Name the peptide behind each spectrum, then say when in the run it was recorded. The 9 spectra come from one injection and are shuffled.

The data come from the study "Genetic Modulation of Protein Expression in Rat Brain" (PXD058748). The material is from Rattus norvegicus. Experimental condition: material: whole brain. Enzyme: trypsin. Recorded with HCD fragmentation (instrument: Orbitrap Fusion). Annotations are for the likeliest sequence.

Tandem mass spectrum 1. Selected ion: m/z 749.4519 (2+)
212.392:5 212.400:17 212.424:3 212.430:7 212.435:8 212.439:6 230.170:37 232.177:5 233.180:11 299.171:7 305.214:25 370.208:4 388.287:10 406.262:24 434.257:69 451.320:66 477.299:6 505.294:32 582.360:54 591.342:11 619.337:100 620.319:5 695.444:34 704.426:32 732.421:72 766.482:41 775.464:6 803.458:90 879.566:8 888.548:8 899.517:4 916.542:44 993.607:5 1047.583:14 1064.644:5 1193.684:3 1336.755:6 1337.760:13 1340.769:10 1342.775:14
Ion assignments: 299.17 = int ANI, 305.21 = tag ion, 370.21 = int ANIA, 406.26 = a1, 434.26 = b1, 451.32 = y1, 477.30 = a2, 505.29 = b2, 582.36 = y2, 591.34 = a3, 619.34 = b3, 695.44 = y3, 704.43 = a4, 732.42 = b4, 766.48 = y4, 775.46 = a5, 803.46 = b5, 879.57 = y5, 888.55 = a6, 899.52 = b6-NH3, 916.54 = b6, 993.61 = y6, 1047.58 = b7, 1064.64 = y7
Ranking:
1. (tmtpro)-EANIALMK(tmtpro)	0.99
Elution time: 50.9 minutes

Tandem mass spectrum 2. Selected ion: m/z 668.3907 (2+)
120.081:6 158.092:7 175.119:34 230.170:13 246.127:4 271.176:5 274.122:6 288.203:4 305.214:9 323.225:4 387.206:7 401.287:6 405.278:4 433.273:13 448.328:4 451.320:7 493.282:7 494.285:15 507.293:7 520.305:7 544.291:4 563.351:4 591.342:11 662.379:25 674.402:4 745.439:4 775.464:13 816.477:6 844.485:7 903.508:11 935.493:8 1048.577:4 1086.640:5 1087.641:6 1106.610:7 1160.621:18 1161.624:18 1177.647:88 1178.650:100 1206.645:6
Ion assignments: 158.09 = y1-NH3, 175.12 = y1, 271.18 = y2-NH3, 288.20 = y2, 305.21 = tag ion, 387.21 = int LC(cam)L, 401.29 = y3, 405.28 = a1, 433.27 = b1, 520.31 = b2, 544.29 = y4-NH3, 563.35 = a3, 591.34 = b3, 662.38 = b4, 674.40 = y5, 745.44 = y6, 775.46 = b5, 816.48 = y7, 903.51 = y8, 935.49 = b6, 1048.58 = b7
Ranking:
1. (tmtpro)-QSAALC(cam)LLR	0.99
Elution time: 49.0 minutes

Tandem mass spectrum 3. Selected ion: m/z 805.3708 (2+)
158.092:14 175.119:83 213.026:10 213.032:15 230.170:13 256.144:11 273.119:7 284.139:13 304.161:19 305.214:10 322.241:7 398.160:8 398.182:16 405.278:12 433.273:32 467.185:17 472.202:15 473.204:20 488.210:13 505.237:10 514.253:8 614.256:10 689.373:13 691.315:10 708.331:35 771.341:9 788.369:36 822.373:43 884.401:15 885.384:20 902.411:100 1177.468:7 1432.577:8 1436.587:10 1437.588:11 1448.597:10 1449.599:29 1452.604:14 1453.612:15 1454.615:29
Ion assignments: 158.09 = y1-NH3, 175.12 = y1, 256.14 = int PW-CO, 273.12 = y2-NH3, 284.14 = int PW, 305.21 = tag ion, 398.18 = int NPW, 405.28 = a1, 433.27 = b1, 488.21 = y4-NH3, 505.24 = y4, 614.26 = int PWNTD, 691.32 = y5, 708.33 = b3, 771.34 = y6-NH3, 788.37 = y6, 822.37 = b4, 884.40 = y7-H2O, 885.38 = y7-NH3, 902.41 = y7, 1177.47 = y9
Ranking:
1. (tmtpro)-QC(cam)DNPWNTDR	0.99
Elution time: 20.3 minutes

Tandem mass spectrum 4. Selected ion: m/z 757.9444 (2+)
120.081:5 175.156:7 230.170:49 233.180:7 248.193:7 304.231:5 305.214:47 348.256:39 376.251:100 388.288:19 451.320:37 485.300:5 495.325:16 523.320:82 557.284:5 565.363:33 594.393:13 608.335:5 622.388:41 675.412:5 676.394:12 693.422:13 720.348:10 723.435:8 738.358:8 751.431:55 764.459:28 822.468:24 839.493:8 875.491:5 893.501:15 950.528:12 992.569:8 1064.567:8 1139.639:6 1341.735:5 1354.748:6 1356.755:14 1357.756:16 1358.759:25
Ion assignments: 120.08 = immonium F, 305.21 = tag ion, 348.26 = a1, 376.25 = b1, 451.32 = y1, 495.33 = a2, 523.32 = b2, 565.36 = y2, 594.39 = a3, 622.39 = b3, 675.41 = y3-H2O, 676.39 = y3-NH3, 693.42 = y3, 723.44 = a4, 751.43 = b4, 764.46 = y4, 822.47 = b5, 875.49 = y5-H2O, 893.50 = y5, 950.53 = b6, 992.57 = y6, 1064.57 = b7, 1139.64 = y7
Ranking:
1. (tmtpro)-AFVEAQNK(tmtpro)	0.99
Elution time: 33.2 minutes

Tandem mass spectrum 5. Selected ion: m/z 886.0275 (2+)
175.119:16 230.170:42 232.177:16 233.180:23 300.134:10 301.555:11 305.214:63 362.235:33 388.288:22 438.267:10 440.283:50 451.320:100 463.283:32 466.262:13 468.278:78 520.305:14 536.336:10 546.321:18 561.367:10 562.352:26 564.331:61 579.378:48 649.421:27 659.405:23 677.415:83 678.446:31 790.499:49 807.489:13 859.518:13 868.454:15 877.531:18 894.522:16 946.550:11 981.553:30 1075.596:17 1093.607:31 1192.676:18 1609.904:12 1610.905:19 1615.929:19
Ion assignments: 305.21 = tag ion, 362.24 = b1, 451.32 = y1, 463.28 = b2, 536.34 = a3, 546.32 = b3-H2O, 561.37 = y2-H2O, 562.35 = y2-NH3, 564.33 = b3, 579.38 = y2, 649.42 = a4, 659.41 = b4-H2O, 677.42 = b4, 678.45 = y3, 790.50 = b5, 807.49 = y4, 859.52 = b6-H2O, 877.53 = b6, 894.52 = y5, 946.55 = b7-H2O, 981.55 = y6, 1075.60 = b8-H2O, 1093.61 = b8, 1192.68 = b9
Ranking:
1. (tmtpro)-GTTLLSSEVQK(tmtpro)	0.99
Elution time: 48.2 minutes

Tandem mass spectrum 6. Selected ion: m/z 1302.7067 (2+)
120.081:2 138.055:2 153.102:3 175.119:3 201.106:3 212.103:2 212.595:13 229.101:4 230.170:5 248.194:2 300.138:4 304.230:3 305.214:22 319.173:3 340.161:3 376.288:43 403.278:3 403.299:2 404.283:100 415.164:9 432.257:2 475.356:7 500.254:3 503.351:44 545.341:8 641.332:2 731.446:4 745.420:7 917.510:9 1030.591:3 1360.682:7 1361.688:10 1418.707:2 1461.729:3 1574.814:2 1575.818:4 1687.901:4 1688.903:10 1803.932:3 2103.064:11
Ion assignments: 120.08 = immonium F, 175.12 = y1, 201.11 = int PM-CO, 212.10 = int PN, 229.10 = int PM, 300.14 = int PMA, 305.21 = tag ion, 319.17 = y3, 340.16 = int PNQ, 376.29 = a1, 404.28 = b1, 415.16 = int PMAD, 432.26 = y4, 475.36 = a2, 503.35 = b2, 545.34 = y5, 641.33 = int PMADII, 731.45 = b4, 745.42 = y7, 917.51 = b6, 1030.59 = b7, 1360.68 = y12, 1361.69 = y12 isotope, 1461.73 = y13, 1574.81 = y14, 1575.82 = y14 isotope, 1687.90 = y15
Ranking:
1. (tmtpro)-VVPMADIITPNQFEAELLSGR	0.99
Elution time: 85.9 minutes

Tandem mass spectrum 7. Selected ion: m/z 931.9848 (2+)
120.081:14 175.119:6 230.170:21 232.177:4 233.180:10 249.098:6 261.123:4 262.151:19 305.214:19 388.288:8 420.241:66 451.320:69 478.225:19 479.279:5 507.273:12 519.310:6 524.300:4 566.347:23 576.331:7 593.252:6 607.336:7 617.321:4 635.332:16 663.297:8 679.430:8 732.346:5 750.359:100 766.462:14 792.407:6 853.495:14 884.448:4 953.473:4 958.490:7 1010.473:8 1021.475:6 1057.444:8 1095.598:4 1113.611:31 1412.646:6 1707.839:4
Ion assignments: 261.12 = int PY, 305.21 = tag ion, 420.24 = b1, 451.32 = y1, 479.28 = a2, 507.27 = b2, 566.35 = y2, 607.34 = a3, 617.32 = b3-H2O, 635.33 = b3, 663.30 = int PYSSLD, 679.43 = y3, 732.35 = b4-H2O, 750.36 = b4, 766.46 = y4, 853.50 = y5, 1010.47 = b6, 1095.60 = y7-H2O, 1113.61 = y7, 1412.65 = b10
Ranking:
1. (tmtpro)-DSQDPYSSLDK(tmtpro)	0.99
Elution time: 35.8 minutes

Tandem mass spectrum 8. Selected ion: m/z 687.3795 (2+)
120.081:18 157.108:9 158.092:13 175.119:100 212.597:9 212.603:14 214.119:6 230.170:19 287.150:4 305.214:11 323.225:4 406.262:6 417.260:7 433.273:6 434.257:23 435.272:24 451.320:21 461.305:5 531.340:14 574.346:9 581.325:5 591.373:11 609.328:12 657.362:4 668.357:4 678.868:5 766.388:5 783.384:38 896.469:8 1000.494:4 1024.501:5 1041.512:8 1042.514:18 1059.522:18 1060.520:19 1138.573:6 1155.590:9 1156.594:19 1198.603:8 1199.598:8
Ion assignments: 120.08 = immonium F, 157.11 = y1-H2O, 158.09 = y1-NH3, 175.12 = y1, 305.21 = tag ion, 406.26 = a1, 417.26 = int IFR, 434.26 = b1, 574.35 = y4-NH3, 581.33 = b2, 591.37 = y4, 668.36 = b3, 678.87 = parent-NH3 2+, 783.38 = b4, 896.47 = b5
Ranking:
1. (tmtpro)-EFSDIFRR	0.99
Elution time: 42.9 minutes

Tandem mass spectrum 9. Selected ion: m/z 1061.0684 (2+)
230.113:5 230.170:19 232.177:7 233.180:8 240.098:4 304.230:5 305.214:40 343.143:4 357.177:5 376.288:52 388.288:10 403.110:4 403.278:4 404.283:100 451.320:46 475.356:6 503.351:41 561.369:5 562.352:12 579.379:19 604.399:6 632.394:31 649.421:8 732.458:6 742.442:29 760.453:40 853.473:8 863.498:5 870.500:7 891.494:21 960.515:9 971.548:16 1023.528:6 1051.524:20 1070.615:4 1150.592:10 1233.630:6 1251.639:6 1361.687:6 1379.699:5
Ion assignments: 230.11 = int TQ, 305.21 = tag ion, 357.18 = int VEQ, 376.29 = a1, 404.28 = b1, 451.32 = y1, 475.36 = a2, 503.35 = b2, 561.37 = y2-H2O, 562.35 = y2-NH3, 579.38 = y2, 604.40 = a3, 632.39 = b3, 732.46 = a4, 742.44 = y3, 760.45 = b4, 853.47 = y4-NH3, 863.50 = a5, 870.50 = y4, 891.49 = b5, 971.55 = y5, 1023.53 = a6, 1051.52 = b6, 1070.62 = y6, 1150.59 = b7, 1233.63 = b8-H2O, 1251.64 = b8, 1361.69 = y8, 1379.70 = b9
Ranking:
1. (tmtpro)-VVEQMC(cam)VTQYQK(tmtpro)	0.99
Elution time: 50.0 minutes